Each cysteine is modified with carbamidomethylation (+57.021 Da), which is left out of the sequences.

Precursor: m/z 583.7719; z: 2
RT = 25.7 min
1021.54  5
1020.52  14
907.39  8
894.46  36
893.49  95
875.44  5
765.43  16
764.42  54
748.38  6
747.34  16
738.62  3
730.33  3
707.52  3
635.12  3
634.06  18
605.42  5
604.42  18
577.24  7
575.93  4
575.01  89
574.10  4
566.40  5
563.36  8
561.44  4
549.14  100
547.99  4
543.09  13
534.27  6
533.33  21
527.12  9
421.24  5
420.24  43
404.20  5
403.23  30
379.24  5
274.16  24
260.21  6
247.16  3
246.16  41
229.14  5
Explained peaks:
y2	260.21
y3	420.24
y4	533.33
y5	604.42
y6	764.42
y7	893.49
b2	274.16
b3	403.23
b4	563.36
b6	747.34
b7	907.39
b8	1020.52
y7-H2O	875.44
b6-NH3	730.33
a2	246.16
precursor-H2O++	575.01
b3 iso1	404.20
y3 iso1	421.24
y4 iso1	534.27
y5 iso1	605.42
b6 iso1	748.38
y6 iso1	765.43
y7 iso1	894.46
b8 iso1	1021.54
Possible peptides: {"CLECALCIK": "secure"}
Chemical formula: C47H83N13O15S3 | Theoretical neutral mass: 1165.5294 Da | Explained intensity: 74% | Neutral mass: 1165.529 Da | Residues whose order the peaks leave open: C1-L2

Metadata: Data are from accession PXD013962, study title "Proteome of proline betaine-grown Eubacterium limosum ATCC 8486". The sample material stems from Eubacterium limosum. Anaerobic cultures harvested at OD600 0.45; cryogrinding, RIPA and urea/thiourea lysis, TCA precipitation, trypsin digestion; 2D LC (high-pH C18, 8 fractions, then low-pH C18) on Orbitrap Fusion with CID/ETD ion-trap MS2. Recorded for this sample: strain: ATCC 8486; material: cells; medium: defined medium with 50 mM proline betaine; treatment: growth substrate proline betaine. Proteolytic enzyme: trypsin. The data come from Orbitrap Fusion. Fragment tolerance: 0.5 m/z.